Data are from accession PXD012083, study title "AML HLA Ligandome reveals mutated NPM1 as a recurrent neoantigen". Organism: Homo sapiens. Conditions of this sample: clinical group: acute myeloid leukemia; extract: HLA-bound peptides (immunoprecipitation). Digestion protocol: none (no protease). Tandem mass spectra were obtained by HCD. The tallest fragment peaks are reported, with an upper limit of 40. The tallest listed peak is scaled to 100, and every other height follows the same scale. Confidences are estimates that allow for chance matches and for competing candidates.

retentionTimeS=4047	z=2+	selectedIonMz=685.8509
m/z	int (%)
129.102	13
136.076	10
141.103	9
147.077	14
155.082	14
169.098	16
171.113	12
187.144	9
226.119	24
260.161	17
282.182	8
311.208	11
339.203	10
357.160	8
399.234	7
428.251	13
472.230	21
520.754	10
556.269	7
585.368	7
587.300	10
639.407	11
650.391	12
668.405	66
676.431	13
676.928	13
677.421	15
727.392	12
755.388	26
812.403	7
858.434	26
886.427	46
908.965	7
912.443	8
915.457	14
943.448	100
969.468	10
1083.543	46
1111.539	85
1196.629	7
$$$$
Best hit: LERMGPAMGPALGA
ID confidence: 99%
Modified residues: none
Monoisotopic mass: 1369.6846 Da
Cleavages seen: 8 of 13
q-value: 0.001
Species: Homo sapiens
Precursor neutral mass: 1369.687 Da
Fragment ions:
* 141.10 = internal-PA-CO
* 147.08 = y2
* 155.08 = internal-GP
* 169.10 = internal-PA
* 171.11 = internal-LG
* 226.12 = internal-GPA
* 260.16 = y3
* 282.18 = internal-PAL
* 339.20 = internal-GPAL
* 357.16 = internal-MGPA
* 399.23 = b3
* 428.25 = y5
* 472.23 = b9^2+
* 520.75 = b10^2+
* 556.27 = b11^2+
* 587.30 = b5
* 727.39 = a7
* 755.39 = b7
* 858.43 = a8
* 886.43 = b8
* 915.46 = a9
* 943.45 = b9
* 1083.54 = a11
* 1111.54 = b11